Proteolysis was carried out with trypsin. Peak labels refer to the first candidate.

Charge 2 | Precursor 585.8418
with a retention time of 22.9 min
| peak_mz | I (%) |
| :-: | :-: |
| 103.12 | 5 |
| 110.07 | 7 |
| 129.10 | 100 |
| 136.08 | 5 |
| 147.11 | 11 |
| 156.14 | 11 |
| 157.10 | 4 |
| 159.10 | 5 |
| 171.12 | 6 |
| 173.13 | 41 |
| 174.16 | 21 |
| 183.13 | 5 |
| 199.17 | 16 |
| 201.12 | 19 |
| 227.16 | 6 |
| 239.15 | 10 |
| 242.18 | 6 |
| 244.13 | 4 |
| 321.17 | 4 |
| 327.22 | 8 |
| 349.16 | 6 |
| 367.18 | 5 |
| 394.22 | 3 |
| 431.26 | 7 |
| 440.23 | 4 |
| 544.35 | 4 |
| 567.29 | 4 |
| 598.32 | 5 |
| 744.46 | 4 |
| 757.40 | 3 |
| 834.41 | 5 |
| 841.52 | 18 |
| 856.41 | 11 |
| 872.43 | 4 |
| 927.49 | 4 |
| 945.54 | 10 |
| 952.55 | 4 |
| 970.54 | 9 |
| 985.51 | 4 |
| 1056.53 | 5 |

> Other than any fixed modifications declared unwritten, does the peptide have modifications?
No.

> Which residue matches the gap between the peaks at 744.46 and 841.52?
That is a gap of 97.06, so it matches proline (P) (residue mass 97.05).

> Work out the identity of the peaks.
129.10: y1-H2O; 173.13: a2; 201.12: b2; 244.13: y2-NH3; 431.26: y4; 544.35: y5; 744.46: y7; 841.52: y8; 952.55: y9-H2O

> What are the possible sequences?
TVEPSLIVANK (confident, 99%)

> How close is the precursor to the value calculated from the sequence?
The computed m/z is 585.8401; the error is therefore +3.0 ppm.